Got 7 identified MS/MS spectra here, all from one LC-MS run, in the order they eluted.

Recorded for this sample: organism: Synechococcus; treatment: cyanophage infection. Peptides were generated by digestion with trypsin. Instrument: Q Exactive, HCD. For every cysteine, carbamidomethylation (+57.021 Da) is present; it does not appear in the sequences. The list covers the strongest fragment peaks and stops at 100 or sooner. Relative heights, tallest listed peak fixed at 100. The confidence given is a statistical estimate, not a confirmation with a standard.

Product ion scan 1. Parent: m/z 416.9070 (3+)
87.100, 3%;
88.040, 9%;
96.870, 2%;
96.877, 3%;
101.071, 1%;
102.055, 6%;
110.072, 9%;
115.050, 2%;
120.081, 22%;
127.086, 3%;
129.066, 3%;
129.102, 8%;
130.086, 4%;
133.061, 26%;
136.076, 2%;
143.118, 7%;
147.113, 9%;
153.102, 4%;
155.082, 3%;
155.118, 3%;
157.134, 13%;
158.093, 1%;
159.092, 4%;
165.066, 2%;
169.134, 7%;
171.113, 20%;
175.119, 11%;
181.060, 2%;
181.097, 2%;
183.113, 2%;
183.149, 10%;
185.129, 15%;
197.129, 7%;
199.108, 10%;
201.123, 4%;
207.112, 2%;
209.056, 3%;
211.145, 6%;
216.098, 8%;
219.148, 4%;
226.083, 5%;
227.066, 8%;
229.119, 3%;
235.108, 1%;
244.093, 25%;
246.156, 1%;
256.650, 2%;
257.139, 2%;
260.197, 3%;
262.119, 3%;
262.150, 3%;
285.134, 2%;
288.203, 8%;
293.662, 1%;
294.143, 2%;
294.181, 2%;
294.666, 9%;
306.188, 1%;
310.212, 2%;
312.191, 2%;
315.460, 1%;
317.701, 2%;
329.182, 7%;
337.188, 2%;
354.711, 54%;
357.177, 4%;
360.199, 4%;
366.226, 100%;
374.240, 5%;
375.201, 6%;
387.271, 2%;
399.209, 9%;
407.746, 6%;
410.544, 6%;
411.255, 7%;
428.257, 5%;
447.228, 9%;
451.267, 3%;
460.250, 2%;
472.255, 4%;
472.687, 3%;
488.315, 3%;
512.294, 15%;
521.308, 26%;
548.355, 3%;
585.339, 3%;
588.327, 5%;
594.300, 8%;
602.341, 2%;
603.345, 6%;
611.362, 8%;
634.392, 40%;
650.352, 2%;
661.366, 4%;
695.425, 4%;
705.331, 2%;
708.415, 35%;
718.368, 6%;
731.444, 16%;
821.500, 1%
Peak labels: 175.119 -> y1; 262.150 -> y2; 399.209 -> y3; 512.294 -> y4; 256.650 -> y4++; 611.362 -> y5; 306.188 -> y5++; 708.415 -> y6; 354.711 -> y6++; 821.500 -> y7; 411.255 -> y7++; 244.093 -> b2; 357.177 -> b3; 158.093 -> y1-NH3; 226.083 -> b2-H2O; 227.066 -> b2-NH3; 88.040 -> a1; 216.098 -> a2; 329.182 -> a3; 310.212 -> internal LPV; 101.071 -> Q immonium; 110.072 -> H immonium
Interpretation: DQLALPVIHSR
Confidence: firm, 99%
Precursor mass error: +0.4 ppm
Apparently also in the isolation window: TPLFNIK, 2+, precursor 416.75. Ions: 147.113 -> y1; 199.108 -> b2; 260.197 -> y2; 312.191 -> b3; 374.240 -> y3; 521.308 -> y4; 634.392 -> y5; 731.444 -> y6

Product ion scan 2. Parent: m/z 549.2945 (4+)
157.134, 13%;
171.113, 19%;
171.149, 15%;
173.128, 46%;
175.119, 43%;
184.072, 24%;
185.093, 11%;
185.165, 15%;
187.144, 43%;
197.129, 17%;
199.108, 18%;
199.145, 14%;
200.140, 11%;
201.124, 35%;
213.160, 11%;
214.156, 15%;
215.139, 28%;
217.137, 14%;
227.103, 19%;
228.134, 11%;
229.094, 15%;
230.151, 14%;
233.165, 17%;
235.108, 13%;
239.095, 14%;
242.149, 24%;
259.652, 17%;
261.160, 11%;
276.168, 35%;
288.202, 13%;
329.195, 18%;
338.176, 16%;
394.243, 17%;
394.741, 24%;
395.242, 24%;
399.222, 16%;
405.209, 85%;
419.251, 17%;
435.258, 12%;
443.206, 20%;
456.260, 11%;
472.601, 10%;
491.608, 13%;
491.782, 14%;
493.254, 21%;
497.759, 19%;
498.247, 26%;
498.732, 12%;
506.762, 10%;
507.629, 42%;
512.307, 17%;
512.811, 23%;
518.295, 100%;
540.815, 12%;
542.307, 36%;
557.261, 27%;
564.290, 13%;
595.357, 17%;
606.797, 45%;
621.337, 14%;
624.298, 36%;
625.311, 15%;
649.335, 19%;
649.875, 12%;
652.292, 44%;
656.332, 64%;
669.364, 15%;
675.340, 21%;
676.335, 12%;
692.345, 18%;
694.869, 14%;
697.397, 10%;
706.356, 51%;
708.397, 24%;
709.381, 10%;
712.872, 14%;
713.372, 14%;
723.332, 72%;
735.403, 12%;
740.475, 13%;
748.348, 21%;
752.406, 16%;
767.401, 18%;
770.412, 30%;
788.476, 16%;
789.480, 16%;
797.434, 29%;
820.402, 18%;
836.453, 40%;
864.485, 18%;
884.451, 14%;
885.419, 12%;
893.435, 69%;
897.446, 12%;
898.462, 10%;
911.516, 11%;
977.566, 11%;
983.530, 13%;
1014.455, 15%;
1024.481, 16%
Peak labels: 175.119 -> y1; 288.202 -> y2; 748.348 -> y6; 885.419 -> y7; 443.206 -> y7++; 1014.455 -> y8; 557.261 -> y9++; 606.797 -> y10++; 656.332 -> y11++; 712.872 -> y12++; 669.364 -> b6; 770.412 -> b7; 491.782 -> b9++; 564.290 -> b15+++; 498.732 -> y8-H2O++; 752.406 -> b7-H2O; 713.372 -> y12++ isotope
Interpretation: LRDLGNTLVVVEHDEDTIR
Confidence: firm, 99%
Precursor mass error: +4.5 ppm

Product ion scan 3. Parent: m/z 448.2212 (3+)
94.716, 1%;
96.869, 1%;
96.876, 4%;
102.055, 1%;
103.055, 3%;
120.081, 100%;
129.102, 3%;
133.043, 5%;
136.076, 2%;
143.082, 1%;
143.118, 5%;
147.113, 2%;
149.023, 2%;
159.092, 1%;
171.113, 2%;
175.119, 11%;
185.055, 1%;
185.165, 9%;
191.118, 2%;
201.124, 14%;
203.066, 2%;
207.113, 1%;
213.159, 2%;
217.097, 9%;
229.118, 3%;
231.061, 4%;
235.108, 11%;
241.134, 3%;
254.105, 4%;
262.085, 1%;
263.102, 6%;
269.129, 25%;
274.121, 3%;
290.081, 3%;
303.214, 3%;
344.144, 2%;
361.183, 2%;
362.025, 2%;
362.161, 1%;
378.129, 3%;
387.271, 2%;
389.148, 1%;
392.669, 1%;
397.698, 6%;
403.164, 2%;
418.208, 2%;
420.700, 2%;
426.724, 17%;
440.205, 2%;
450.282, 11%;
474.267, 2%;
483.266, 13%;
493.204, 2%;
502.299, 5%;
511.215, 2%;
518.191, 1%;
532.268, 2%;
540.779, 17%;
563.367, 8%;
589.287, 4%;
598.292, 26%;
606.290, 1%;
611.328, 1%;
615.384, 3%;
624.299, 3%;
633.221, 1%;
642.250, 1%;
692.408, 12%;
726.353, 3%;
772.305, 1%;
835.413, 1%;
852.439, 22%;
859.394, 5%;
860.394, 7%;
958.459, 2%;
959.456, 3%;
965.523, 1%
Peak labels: 175.119 -> y1; 303.214 -> y2; 450.282 -> y3; 563.367 -> y4; 692.408 -> y5; 852.439 -> y6; 426.724 -> y6++; 965.523 -> y7; 483.266 -> y7++; 540.779 -> y8++; 598.292 -> y9++; 263.102 -> b2; 378.129 -> b3; 835.413 -> y6-NH3; 418.208 -> y6-NH3++; 532.268 -> y8-NH3++; 589.287 -> y9-H2O++; 235.108 -> a2; 201.124 -> internal DI-CO; 203.066 -> internal DD-CO; 229.118 -> internal DI; 231.061 -> internal DD; 262.085 -> internal CE-CO; 274.121 -> internal IC; 290.081 -> internal CE; 344.144 -> internal DDI; 389.148 -> internal DIC; 403.164 -> internal ICE; 518.191 -> internal DICE; 102.055 -> E immonium; 120.081 -> F immonium; 133.043 -> C(cam) immonium
Interpretation: FDDICEIFKR
Confidence: firm, 99%
Precursor mass error: +2.3 ppm

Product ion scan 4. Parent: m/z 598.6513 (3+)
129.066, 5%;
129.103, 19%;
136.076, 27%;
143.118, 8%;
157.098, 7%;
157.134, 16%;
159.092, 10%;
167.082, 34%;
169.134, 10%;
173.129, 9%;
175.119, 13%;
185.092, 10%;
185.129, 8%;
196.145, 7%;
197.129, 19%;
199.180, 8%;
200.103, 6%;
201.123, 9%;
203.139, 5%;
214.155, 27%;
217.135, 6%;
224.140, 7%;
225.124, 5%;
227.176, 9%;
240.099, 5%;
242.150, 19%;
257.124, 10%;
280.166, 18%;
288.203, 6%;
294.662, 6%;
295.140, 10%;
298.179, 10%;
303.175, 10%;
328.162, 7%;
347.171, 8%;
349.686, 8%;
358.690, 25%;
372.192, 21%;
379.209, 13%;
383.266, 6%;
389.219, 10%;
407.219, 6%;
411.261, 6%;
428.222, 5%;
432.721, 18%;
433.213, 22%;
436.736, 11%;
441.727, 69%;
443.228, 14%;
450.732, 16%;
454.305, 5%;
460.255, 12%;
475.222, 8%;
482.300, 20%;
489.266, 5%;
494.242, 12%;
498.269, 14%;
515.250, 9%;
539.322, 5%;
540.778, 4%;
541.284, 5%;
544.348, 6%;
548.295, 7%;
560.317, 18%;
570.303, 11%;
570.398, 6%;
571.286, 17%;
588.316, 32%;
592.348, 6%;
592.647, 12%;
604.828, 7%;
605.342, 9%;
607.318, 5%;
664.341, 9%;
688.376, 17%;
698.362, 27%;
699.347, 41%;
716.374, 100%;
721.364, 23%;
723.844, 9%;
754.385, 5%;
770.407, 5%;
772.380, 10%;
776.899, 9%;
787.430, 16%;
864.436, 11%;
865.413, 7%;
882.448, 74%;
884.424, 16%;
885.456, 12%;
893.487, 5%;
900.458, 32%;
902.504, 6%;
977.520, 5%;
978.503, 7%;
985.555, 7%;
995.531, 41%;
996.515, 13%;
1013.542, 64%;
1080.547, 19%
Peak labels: 175.119 -> y1; 379.209 -> y3; 494.242 -> y4; 607.318 -> y5; 664.341 -> y6; 721.364 -> y7; 884.424 -> y8; 1080.547 -> y10; 540.778 -> y10++; 604.828 -> y11++; 776.899 -> y14++; 242.150 -> b2; 224.140 -> b2-H2O; 225.124 -> b2-NH3; 893.487 -> b8-NH3; 214.155 -> a2; 592.647 -> parent-H2O+++; 136.076 -> Y immonium; 159.092 -> W immonium; 541.284 -> y10++ isotope
Interpretation: QLTGWKPVYGGLDGFR
Confidence: firm, 99%
Precursor mass error: +3.4 ppm

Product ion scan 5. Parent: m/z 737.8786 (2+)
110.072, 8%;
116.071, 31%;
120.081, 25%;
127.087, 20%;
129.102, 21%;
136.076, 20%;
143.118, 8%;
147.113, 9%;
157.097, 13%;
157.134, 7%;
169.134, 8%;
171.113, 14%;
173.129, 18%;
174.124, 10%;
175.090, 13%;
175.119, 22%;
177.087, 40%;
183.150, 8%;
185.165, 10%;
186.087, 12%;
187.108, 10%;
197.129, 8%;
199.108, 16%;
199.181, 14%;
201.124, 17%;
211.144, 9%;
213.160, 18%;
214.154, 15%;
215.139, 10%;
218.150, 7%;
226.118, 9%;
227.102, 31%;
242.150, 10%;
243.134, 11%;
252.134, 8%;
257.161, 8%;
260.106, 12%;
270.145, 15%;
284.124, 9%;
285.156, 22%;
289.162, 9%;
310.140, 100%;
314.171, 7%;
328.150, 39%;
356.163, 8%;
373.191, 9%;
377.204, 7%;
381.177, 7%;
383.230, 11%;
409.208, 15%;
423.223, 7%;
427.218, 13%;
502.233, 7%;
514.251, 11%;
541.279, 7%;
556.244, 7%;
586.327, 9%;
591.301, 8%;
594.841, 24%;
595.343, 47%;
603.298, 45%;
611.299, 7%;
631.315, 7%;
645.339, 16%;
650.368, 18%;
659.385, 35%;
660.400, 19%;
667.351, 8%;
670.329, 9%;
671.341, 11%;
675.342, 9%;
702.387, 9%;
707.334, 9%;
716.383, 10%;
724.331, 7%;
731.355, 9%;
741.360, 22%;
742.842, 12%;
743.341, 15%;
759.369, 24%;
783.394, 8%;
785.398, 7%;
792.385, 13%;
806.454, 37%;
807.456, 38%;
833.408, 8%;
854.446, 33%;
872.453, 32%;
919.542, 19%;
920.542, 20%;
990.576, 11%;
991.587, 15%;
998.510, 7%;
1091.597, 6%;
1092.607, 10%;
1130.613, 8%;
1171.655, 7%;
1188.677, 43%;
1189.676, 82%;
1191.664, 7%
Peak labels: 177.087 -> y2; 377.204 -> y4; 603.298 -> y6; 716.383 -> y7; 260.106 -> b2; 373.191 -> b3; 502.233 -> b4; 759.369 -> b7; 872.453 -> b8; 356.163 -> b3-NH3; 556.244 -> b5-NH3; 741.360 -> b7-H2O; 854.446 -> b8-H2O
Interpretation: QMLEASVLPETVSA
Confidence: firm, 98%
Precursor mass error: +2.8 ppm
Apparently also in the isolation window: VGQPTALFGTLVNR, 2+, precursor 736.92. Ions: 157.097 -> b2; 175.119 -> y1; 285.156 -> b3; 289.162 -> y2; 659.385 -> y6; 806.454 -> y7; 919.542 -> y8; 990.576 -> y9; 1188.677 -> y11

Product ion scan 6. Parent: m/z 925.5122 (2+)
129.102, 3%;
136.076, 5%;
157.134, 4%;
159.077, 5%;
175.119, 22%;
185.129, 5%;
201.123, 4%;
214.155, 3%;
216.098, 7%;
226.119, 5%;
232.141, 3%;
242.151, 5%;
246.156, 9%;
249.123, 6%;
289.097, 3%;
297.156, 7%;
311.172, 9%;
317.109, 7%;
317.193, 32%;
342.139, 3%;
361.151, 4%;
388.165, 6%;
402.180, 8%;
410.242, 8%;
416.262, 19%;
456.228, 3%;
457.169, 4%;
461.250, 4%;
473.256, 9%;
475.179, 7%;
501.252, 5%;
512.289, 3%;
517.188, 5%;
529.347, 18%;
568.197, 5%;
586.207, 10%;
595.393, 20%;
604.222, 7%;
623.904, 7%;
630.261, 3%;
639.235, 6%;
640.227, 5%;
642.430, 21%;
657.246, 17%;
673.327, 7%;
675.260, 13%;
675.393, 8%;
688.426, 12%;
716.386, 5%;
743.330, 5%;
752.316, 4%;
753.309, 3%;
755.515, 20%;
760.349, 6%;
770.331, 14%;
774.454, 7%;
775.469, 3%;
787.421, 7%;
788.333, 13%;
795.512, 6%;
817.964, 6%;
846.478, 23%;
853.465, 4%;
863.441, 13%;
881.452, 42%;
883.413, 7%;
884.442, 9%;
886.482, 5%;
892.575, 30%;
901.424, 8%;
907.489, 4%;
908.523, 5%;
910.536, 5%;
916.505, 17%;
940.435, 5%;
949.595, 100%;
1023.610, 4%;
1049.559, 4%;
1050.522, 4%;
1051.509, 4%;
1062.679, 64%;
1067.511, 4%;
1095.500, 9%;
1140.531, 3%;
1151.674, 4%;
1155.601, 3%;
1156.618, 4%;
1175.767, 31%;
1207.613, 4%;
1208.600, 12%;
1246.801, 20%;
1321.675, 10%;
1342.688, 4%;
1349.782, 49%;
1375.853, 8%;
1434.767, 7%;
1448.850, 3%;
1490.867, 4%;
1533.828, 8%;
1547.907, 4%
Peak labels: 175.119 -> y1; 246.156 -> y2; 317.193 -> y3; 416.262 -> y4; 529.347 -> y5; 642.430 -> y6; 755.515 -> y7; 892.575 -> y8; 949.595 -> y9; 1062.679 -> y10; 1175.767 -> y11; 1246.801 -> y12; 623.904 -> y12++; 1375.853 -> y13; 688.426 -> y13++; 1490.867 -> y14; 774.454 -> y15++; 817.964 -> y16++; 846.478 -> y17++; 159.077 -> b2; 216.098 -> b3; 475.179 -> b6; 604.222 -> b7; 675.260 -> b8; 901.424 -> b10; 1095.500 -> b12; 1208.600 -> b13; 1321.675 -> b14; 1434.767 -> b15; 1533.828 -> b16; 342.139 -> b5-H2O; 457.169 -> b6-H2O; 586.207 -> b7-H2O; 657.246 -> b8-H2O; 770.331 -> b9-H2O; 883.413 -> b10-H2O; 940.435 -> b11-H2O; 1067.511 -> a12; 916.505 -> parent-H2O++; 157.134 -> internal AL-CO; 185.129 -> internal AL; 242.151 -> internal VAA; 317.109 -> internal GSGD
Interpretation: SAGSGDEALLGHLLLVAAR
Confidence: firm, 99%
Precursor mass error: +2.2 ppm

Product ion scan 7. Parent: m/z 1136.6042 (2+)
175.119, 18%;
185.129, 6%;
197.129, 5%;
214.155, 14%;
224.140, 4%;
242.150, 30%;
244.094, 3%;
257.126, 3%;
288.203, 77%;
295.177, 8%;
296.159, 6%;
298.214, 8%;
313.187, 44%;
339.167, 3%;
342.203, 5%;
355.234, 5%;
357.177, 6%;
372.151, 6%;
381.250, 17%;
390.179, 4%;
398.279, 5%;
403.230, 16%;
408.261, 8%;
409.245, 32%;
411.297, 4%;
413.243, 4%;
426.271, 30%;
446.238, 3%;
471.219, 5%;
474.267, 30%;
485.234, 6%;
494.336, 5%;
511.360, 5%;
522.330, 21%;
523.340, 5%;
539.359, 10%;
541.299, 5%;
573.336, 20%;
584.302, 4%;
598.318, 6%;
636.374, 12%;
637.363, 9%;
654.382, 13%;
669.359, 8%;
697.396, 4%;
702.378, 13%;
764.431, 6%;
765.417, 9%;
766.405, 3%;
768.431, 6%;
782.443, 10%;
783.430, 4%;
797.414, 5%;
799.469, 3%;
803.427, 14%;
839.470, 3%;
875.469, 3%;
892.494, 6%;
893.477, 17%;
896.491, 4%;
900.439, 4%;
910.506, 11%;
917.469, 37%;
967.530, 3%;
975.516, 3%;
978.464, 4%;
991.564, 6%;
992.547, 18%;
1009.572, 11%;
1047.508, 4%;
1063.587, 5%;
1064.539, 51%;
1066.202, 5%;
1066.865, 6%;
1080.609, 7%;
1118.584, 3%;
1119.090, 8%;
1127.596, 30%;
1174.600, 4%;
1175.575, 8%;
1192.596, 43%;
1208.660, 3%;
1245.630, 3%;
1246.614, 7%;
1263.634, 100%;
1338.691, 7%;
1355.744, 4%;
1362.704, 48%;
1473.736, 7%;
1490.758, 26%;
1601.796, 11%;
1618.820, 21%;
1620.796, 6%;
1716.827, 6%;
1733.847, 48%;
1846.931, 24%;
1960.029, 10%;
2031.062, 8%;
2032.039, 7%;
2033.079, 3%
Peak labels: 175.119 -> y1; 288.203 -> y2; 403.230 -> y3; 474.267 -> y4; 573.336 -> y5; 702.378 -> y6; 803.427 -> y7; 917.469 -> y8; 1064.539 -> y9; 1192.596 -> y10; 1263.634 -> y11; 1362.704 -> y12; 1490.758 -> y13; 1618.820 -> y14; 1733.847 -> y15; 1846.931 -> y16; 1960.029 -> y17; 2031.062 -> y18; 242.150 -> b2; 313.187 -> b3; 426.271 -> b4; 539.359 -> b5; 654.382 -> b6; 782.443 -> b7; 910.506 -> b8; 1009.572 -> b9; 1080.609 -> b10; 1208.660 -> b11; 1355.744 -> b12; 900.439 -> y8-NH3; 1047.508 -> y9-NH3; 1175.575 -> y10-NH3; 1245.630 -> y11-H2O; 1246.614 -> y11-NH3; 1473.736 -> y13-NH3; 1601.796 -> y14-NH3; 1716.827 -> y15-NH3; 224.140 -> b2-H2O; 295.177 -> b3-H2O; 296.159 -> b3-NH3; 408.261 -> b4-H2O; 409.245 -> b4-NH3; 522.330 -> b5-NH3; 636.374 -> b6-H2O; 637.363 -> b6-NH3; 764.431 -> b7-H2O; 765.417 -> b7-NH3; 892.494 -> b8-H2O; 893.477 -> b8-NH3; 991.564 -> b9-H2O; 992.547 -> b9-NH3; 1063.587 -> b10-NH3; 214.155 -> a2; 398.279 -> a4; 511.360 -> a5; 1127.596 -> parent-H2O++; 185.129 -> internal LA; 244.094 -> internal DQ; 257.126 -> internal QQ; 298.214 -> internal LAL; 342.203 -> internal LLD; 357.177 -> internal LDQ; 372.151 -> internal DQQ; 390.179 -> internal QFN; 411.297 -> internal LALL; 446.238 -> internal VAQF; 471.219 -> internal DQQV; 485.234 -> internal LDQQ
Interpretation: QLALLDQQVAQFNTEVADLR
Confidence: firm, 99%
Precursor mass error: +3.5 ppm